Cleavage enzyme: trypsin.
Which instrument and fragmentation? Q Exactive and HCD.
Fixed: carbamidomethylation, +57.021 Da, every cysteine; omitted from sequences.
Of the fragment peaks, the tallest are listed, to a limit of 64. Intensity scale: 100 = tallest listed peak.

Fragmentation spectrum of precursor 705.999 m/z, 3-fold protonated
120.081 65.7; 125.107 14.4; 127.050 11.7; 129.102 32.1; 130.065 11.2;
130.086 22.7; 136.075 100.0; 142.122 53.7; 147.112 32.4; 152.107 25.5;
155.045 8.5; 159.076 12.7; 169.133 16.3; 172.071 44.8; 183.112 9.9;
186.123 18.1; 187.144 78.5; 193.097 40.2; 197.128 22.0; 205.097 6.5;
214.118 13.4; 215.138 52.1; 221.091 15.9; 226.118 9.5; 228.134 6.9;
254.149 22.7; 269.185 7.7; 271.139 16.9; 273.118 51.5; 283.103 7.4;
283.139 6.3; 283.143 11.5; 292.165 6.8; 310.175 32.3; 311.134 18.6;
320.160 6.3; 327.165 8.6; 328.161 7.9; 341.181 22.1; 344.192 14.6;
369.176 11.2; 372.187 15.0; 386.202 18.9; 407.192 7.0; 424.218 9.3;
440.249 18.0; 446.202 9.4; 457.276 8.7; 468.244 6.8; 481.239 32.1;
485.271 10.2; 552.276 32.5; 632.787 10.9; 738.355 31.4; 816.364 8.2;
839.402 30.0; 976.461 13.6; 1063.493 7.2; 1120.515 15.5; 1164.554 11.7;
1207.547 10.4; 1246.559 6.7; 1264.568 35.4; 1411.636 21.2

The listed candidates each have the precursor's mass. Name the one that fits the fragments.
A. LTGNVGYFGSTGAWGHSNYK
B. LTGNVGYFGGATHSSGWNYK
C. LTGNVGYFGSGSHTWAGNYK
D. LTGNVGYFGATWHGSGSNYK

Candidate C, LTGNVGYFGSGSHTWAGNYK. The b and y ion matches total 13 for A, 11 for B, 18 for C and 12 for D.

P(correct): 99%
Fragment assignments:
136.075: imm(Y)
187.144: a2+
120.081: imm(F)
215.138: b2+
273.118: int(TGN)
172.071: int(GN)
193.097: int(GY-CO)
1264.568: y12+
552.276: y5+
147.112: y1+
310.175: y2+
129.102: y1-H2O+
481.239: y4+
738.355: y6+
839.402: y7+
130.086: y1-NH3+
254.149: b3-H2O+
197.128: b2-H2O+
1411.636: y13+
386.202: b4+
186.123: int(NV-CO)
271.139: int(GNV)
221.091: int(GY)
1120.515: y10+
372.187: int(TGNV)
976.461: y8+
214.118: int(NV)
159.076: int(TG)
369.176: b4-NH3+
632.787: y12++
1207.547: y11+
485.271: b5+
424.218: y3+
457.276: a5+
816.364: y15++
328.161: int(GNVG)
1063.493: y9+
407.192: y3-NH3+
292.165: y2-H2O+
468.244: b5-NH3+
1246.559: y12-H2O+
205.097: int(FG)
320.160: int(VGY)